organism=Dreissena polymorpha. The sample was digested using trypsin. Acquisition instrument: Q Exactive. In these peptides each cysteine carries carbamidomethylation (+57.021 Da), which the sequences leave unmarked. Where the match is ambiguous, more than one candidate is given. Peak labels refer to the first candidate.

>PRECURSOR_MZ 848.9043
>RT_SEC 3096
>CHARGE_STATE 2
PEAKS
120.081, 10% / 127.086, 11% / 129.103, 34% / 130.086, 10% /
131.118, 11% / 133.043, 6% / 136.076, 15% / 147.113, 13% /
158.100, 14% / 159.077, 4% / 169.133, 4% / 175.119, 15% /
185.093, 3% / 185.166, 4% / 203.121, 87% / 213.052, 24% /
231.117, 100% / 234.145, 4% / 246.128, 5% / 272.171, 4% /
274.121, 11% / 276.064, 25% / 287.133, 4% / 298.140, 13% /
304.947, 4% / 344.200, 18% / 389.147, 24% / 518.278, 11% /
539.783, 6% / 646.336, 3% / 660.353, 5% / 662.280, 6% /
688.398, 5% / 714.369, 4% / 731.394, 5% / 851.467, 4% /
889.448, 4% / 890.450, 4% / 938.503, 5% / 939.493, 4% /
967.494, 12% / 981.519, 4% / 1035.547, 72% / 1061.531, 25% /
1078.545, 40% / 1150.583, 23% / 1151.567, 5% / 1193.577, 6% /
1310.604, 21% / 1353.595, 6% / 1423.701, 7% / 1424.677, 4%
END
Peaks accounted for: [(129.103, "y1-18"), (130.086, "y1-17"), (133.043, "C(cam) immonium"), (136.076, "Y immonium"), (147.113, "y1"), (246.128, "a2"), (274.121, "b2"), (389.147, "ICD internal"), (518.278, "y9^2"), (662.280, "PSYAQD internal"), (688.398, "y6"), (851.467, "y7"), (938.503, "y8"), (1035.547, "y9"), (1150.583, "y10"), (1310.604, "y11"), (1423.701, "y12")]
Interpretation: [Carbamyl]-MVICDPSYAQDKVK
Estimated probability: 0.30
Next best: MVICDPSYAQDK[Carbamyl]VK, 0.05
Localization is not certain.
Observed mass: 1695.794 Da